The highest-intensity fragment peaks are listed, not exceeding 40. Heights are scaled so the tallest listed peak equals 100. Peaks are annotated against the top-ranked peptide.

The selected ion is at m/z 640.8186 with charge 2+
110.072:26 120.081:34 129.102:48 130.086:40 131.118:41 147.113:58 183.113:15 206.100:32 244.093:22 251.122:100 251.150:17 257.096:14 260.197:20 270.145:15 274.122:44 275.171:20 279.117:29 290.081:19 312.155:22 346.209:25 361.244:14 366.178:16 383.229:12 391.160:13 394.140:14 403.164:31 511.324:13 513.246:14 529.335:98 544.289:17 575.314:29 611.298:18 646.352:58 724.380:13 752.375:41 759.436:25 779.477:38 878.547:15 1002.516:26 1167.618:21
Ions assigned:
| m/z | ion |
|---|---|
| 120.081 | immonium F |
| 129.102 | y1-H2O |
| 130.086 | y1-NH3 |
| 147.113 | y1 |
| 251.122 | a2 |
| 275.171 | y3 |
| 279.117 | b2 |
| 346.209 | y4 |
| 391.160 | int FDQ |
| 394.140 | b3 |
| 575.314 | y6 |
| 646.352 | y7 |
| 759.436 | y8 |
| 1002.516 | y10 |
Match: MFDQIATQAGAK (confidence 99%)
Formula: C55H89N15O18S
Monoisotopic mass: 1279.6231 Da
Mass error: -0.3 ppm
Bonds covered: 8 of 11

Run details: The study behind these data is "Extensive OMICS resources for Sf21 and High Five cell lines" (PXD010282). The study's record names Spodoptera frugiperda and Trichoplusia ni. Sample conditions: strain: Sf21; material: cells; extract: tryptic peptides, high pH reversed-phase prefractionated; method: MaxQuant Andromeda peak list, HCD FTMS. Proteins were subjected to digestion with trypsin. Fragment m/z values are singly charged equivalents where a charge could be assigned, and as recorded otherwise.